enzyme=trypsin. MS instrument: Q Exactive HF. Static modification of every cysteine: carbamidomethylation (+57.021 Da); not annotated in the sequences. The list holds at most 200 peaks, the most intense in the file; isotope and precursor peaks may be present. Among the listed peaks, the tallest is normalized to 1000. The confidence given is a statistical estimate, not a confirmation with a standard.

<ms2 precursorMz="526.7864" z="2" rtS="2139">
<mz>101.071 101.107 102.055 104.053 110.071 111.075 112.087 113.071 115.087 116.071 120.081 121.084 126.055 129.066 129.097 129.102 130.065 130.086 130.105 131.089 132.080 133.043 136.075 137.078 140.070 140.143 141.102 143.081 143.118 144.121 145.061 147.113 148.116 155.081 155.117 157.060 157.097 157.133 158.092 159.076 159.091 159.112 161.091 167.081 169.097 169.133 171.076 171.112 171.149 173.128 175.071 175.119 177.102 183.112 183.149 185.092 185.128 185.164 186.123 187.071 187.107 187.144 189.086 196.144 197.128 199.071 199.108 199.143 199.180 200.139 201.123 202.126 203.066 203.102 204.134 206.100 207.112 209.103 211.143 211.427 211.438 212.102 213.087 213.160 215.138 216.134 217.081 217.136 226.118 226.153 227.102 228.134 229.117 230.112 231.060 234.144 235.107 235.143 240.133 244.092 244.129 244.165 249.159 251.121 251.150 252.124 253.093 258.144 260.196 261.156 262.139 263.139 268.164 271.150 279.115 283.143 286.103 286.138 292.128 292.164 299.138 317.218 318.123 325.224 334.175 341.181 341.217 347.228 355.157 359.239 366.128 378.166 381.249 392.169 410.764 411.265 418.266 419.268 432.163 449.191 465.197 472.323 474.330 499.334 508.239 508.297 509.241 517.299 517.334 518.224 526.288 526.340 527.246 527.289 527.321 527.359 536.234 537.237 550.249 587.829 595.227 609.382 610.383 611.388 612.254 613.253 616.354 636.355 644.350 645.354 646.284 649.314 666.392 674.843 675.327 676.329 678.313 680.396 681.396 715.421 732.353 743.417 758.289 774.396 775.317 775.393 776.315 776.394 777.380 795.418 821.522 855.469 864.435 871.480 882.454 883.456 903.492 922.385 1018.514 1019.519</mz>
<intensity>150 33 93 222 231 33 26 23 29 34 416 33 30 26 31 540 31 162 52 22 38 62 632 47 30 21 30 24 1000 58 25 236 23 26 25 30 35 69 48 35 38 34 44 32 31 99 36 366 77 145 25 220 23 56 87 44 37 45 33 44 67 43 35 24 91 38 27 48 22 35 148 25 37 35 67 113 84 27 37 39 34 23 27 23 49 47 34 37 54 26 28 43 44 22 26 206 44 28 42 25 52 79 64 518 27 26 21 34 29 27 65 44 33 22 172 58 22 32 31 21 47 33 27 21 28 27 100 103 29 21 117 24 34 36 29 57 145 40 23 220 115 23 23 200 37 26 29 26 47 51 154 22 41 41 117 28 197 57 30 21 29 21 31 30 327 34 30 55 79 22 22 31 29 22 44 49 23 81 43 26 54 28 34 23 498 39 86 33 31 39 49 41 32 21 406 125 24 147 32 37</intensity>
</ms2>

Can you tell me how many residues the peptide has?
Residue count: 10.

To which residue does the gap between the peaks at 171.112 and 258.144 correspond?
Gap: 87.032 | Match: serine (S) | Residue mass: 87.032

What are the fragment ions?
y1 +K 147.11; y2 +S 234.14; y3 +I 347.23; y4 +A 418.27; y5 +V 517.33; y6 +Y 680.40; y7 +D 795.42; y8 +S 882.45; b2 +AV 171.11; b3 +S 258.14; b5 +DY 536.23; y1-H2O 129.10; y1-NH3 130.09; y2-H2O 216.13; b3-H2O 240.13; b4-H2O 355.16; b5-H2O 518.22; a2 143.12; a5 508.24; int(YVA) 334.18; int(SDY) 366.13; int(DYV) 378.17; int(VSDY) 465.20; Imm-K 101.11; Imm-Y 136.08; y1-H2O iso1 130.11; y1-NH3 iso1 131.09; Imm-Y iso1 137.08; a2 iso1 144.12; y1 iso1 148.12; y4 iso1 419.27; b5 iso1 537.24; y6 iso1 681.40; y8 iso1 883.46

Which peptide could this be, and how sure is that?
{"AVSDYVAISK": 0.99}